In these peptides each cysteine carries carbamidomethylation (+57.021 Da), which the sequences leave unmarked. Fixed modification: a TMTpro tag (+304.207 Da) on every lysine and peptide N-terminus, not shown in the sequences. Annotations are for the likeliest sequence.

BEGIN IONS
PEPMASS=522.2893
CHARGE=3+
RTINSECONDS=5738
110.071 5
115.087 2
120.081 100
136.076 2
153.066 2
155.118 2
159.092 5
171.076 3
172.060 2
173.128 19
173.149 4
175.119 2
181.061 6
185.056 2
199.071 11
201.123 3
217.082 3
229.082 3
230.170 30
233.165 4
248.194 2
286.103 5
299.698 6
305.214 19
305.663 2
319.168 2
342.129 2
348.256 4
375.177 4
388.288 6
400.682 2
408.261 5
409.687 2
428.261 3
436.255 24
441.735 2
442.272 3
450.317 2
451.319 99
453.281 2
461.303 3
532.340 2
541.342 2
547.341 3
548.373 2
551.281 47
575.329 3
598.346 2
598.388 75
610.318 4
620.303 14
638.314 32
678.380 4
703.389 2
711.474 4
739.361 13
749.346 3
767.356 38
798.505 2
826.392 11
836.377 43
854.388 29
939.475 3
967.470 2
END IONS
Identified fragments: 451.319: y1, 598.388: y2, 299.698: y2 2+, 711.474: y3, 798.505: y4, 436.255: b1, 551.281: b2, 638.314: b3, 767.356: b4, 854.388: b5, 967.470: b6, 620.303: b3-H2O, 749.346: b4-H2O, 836.377: b5-H2O, 408.261: a1, 610.318: a3, 739.361: a4, 826.392: a5, 939.475: a6, 173.128: int. SL-CO, 199.071: int. SE-H2O, 201.123: int. SL, 217.082: int. SE, 120.081: imm F, 305.214: tag ion
Peptide call: MDSESLFK
Chance of being right: 0.99
Elemental formula: C57[13C]14H115N11[15N]4O21S; Calculated monoisotopic mass: 1563.8464 Da; Error: -0.2 ppm; Bonds covered: 7 of 7; Source protein: Mannose-1-phosphate guanylyltransferase regulatory subunit alpha (GMPPA, Q96IJ6); Location: 369-376; Protein's organism: Homo sapiens; Measured neutral mass: 1563.846 Da

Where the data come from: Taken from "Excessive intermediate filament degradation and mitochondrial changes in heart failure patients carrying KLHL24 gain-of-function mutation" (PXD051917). Species of origin: Homo sapiens. Cardiomyocytes were lysed in SDS, reduced, alkylated, digested with trypsin, labelled with TMTpro, pooled and split into 20 high-pH fractions. FFPE heart tissue was digested label-free. Both were run on nanoLC C18 with Orbitrap Exploris 480 DDA. Protein cleavage by trypsin. Instrument used: Orbitrap Exploris 480. Fragmentation used: HCD.